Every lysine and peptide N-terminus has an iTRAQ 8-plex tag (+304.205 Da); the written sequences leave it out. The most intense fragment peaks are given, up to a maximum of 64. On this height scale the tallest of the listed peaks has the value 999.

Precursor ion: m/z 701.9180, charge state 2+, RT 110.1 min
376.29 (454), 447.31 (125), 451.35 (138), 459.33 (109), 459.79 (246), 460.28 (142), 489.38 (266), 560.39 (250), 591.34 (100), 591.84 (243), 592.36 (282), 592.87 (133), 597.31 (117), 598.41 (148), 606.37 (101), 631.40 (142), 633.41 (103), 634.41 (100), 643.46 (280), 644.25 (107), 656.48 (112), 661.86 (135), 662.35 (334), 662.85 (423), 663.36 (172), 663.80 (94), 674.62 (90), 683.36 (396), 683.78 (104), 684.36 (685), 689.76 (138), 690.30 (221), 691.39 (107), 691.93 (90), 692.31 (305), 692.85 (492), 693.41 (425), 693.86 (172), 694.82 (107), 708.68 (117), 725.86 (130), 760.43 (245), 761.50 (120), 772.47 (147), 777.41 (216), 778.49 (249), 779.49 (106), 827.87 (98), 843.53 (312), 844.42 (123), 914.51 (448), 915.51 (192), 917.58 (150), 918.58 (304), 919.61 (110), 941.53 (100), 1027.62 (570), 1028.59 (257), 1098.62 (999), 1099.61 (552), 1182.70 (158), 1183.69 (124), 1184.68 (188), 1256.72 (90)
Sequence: ALAAELNQLR
P(correct): 98%
Lower-ranked matches: none
Error: -2.3 ppm | Cleavages seen: 5 of 9 | Source protein: Glial fibrillary acidic protein (GFAP, P14136) | Taxon: Homo sapiens | Observed mass: 1401.821 Da
Matched peaks: 376.29 (b1) | 489.38 (b2) | 560.39 (b3) | 631.40 (b4) | 643.46 (y5) | 692.85 (precursor-H2O++) | 760.43 (b5) | 761.50 (b5 13C) | 772.47 (y6) | 843.53 (y7) | 844.42 (y7 13C) | 914.51 (y8) | 915.51 (y8 13C) | 1027.62 (y9) | 1028.59 (y9 13C) | 1098.62 (b8-NH3) | 1099.61 (b8-NH3 13C)

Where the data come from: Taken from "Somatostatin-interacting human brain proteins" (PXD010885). Organism: Homo sapiens. Affinity capture interactome study identifying human brain proteins that bind somatostatin. Biotinylated SST28, SST14 and a truncated control peptide (SST14Δ7–10) were used as baits on streptavidin beads with frontal lobe extracts from three non-dementia brains; eluates were iTRAQ 8-plex labelled and pooled for relative quantitation. Experimental condition: material: brain frontal lobe extract; clinical group: non-dementia postmortem; extract: streptavidin affinity capture eluate with biotinylated somatostatin peptide baits; mixed baits: SST28, SST14, SST14Δ7–10 control. Digestion enzyme: trypsin. For these measurements the instrument was Orbitrap Fusion ETD and fragmentation was done by CID. The fragment scans are low resolution (about ±0.5 m/z).